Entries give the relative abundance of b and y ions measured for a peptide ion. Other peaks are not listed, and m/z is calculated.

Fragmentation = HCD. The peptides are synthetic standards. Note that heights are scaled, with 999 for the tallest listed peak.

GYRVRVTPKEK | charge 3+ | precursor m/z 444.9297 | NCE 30
147.113: 500 <y1>; 221.092: 22 <b2>; 251.155: 11 <y4^2+>; 276.155: 76 <y2>; 316.685: 119 <b5^2+>
377.193: 22 <b3>; 416.743: 163 <b7^2+>; 465.269: 22 <b8^2+>; 478.798: 54 <y8^2+>; 501.303: 65 <y4>
529.317: 999 <b9^2+>; 593.838: 988 <b10^2+>; 602.351: 141 <y5>; 701.419: 11 <y6>

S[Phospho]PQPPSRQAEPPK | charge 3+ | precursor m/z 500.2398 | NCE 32
147.113: 20 <y1>; 244.166: 60 <y2>; 341.218: 280 <y3>; 393.117: 30 <b3>; 505.275: 110 <y9^2+>
553.801: 999 <y10^2+>; 617.831: 20 <y11^2+>; 666.357: 20 <y12^2+>; 1009.543: 40 <y9>; 1106.595: 10 <y10>

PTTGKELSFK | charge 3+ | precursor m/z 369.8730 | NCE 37
147.113: 999 <y1>; 199.108: 200 <b2>; 294.181: 589 <y2>; 300.155: 40 <b3>; 357.177: 60 <b4>
364.203: 10 <b7^2+>; 376.221: 30 <y6^2+>; 381.213: 679 <y3>; 404.732: 50 <y7^2+>; 455.256: 50 <y8^2+>
485.272: 60 <b5>; 494.297: 270 <y4>; 614.314: 10 <b6>; 623.340: 250 <y5>; 751.435: 40 <y6>
808.456: 160 <y7>; 909.504: 30 <y8>

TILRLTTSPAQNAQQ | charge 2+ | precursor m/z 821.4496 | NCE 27
147.076: 280 <y1>; 215.139: 80 <b2>; 275.135: 300 <y2>; 328.223: 10 <b3>; 346.172: 110 <y3>
460.215: 130 <y4>; 484.324: 120 <b4>; 527.816: 20 <b10^2+>; 588.274: 70 <y5>; 591.846: 70 <b11^2+>
597.408: 130 <b5>; 648.867: 160 <b12^2+>; 659.311: 20 <y6>; 684.386: 460 <b13^2+>; 698.456: 200 <b6>
714.384: 30 <y13^2+>; 748.415: 50 <b14^2+>; 756.363: 529 <y7>; 799.504: 340 <b7>; 843.396: 150 <y8>
886.536: 999 <b8>; 944.443: 40 <y9>; 1045.491: 20 <y10>; 1054.625: 330 <b10>; 1158.575: 20 <y11>
1182.684: 430 <b11>; 1296.727: 260 <b12>; 1314.676: 30 <y12>; 1367.764: 490 <b13>; 1427.760: 30 <y13>
1495.823: 180 <b14>

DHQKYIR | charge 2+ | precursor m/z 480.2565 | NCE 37
175.119: 450 <y1>; 253.093: 999 <b2>; 288.203: 110 <y2>; 381.152: 90 <b3>; 422.743: 300 <y6^2+>
451.266: 280 <y3>; 509.247: 10 <b4>; 579.361: 599 <y4>; 707.420: 849 <y5>

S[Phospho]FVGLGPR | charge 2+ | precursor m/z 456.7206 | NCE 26
175.119: 70 <y1>; 272.172: 40 <y2>; 299.687: 60 <y6^2+>; 315.074: 60 <b2>; 329.193: 270 <y3>
414.142: 140 <b3>; 442.277: 110 <y4>; 471.164: 20 <b4>; 499.299: 999 <y5>; 598.367: 250 <y6>
745.436: 30 <y7>

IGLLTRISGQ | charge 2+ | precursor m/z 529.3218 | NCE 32
147.076: 999 <y1>; 204.098: 519 <y2>; 291.130: 340 <y3>; 327.719: 50 <b6^2+>; 404.214: 60 <y4>
654.430: 539 <b6>; 767.514: 490 <b7>; 854.546: 470 <b8>; 911.567: 360 <b9>

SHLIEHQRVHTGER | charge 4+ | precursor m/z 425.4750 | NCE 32
175.119: 230 <y1>; 225.098: 999 <b2>; 231.619: 60 <y4^2+>; 300.148: 40 <y5^2+>; 304.162: 40 <y2>
334.514: 20 <b8^3+>; 338.182: 330 <b3>; 359.188: 30 <b6^2+>; 361.183: 340 <y3>; 373.864: 290 <y9^3+>
413.223: 30 <b10^3+>; 416.878: 80 <y10^3+>; 427.733: 140 <y7^2+>; 451.266: 80 <b4>; 454.573: 210 <y11^3+>
462.231: 430 <y4>; 491.762: 609 <y8^2+>; 492.267: 659 <y12^3+>; 501.267: 90 <b8^2+>; 508.927: 10 <b13^3+>
537.954: 60 <y13^3+>; 550.802: 20 <b9^2+>; 560.292: 599 <y9^2+>; 580.309: 80 <b5>; 599.290: 100 <y5>
619.331: 30 <b10^2+>; 624.813: 869 <y10^2+>; 681.355: 290 <y11^2+>; 698.358: 60 <y6>; 737.897: 30 <y12^2+>

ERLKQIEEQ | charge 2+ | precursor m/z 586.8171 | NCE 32
147.076: 999 <y1>; 276.119: 170 <y2>; 286.151: 180 <b2>; 328.198: 140 <b5^2+>; 384.740: 60 <b6^2+>
399.235: 120 <b3>; 449.261: 100 <b7^2+>; 513.783: 210 <b8^2+>; 522.296: 120 <y8^2+>; 527.330: 370 <b4>
655.389: 500 <b5>; 768.473: 360 <b6>; 897.515: 809 <b7>; 1026.558: 420 <b8>

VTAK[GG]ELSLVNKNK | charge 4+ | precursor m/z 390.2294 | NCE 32
147.113: 290 <y1>; 201.123: 569 <b2>; 261.156: 420 <y2>; 301.685: 120 <y5^2+>; 389.251: 350 <y3>
401.743: 200 <y7^2+>; 458.285: 100 <y8^2+>; 503.294: 999 <y4>; 514.298: 40 <b4>; 522.806: 150 <y9^2+>
585.330: 220 <b10^2+>; 602.362: 979 <y5>; 643.341: 150 <b5>; 715.446: 240 <y6>; 802.478: 410 <y7>
915.562: 120 <y8>; 1044.605: 130 <y9>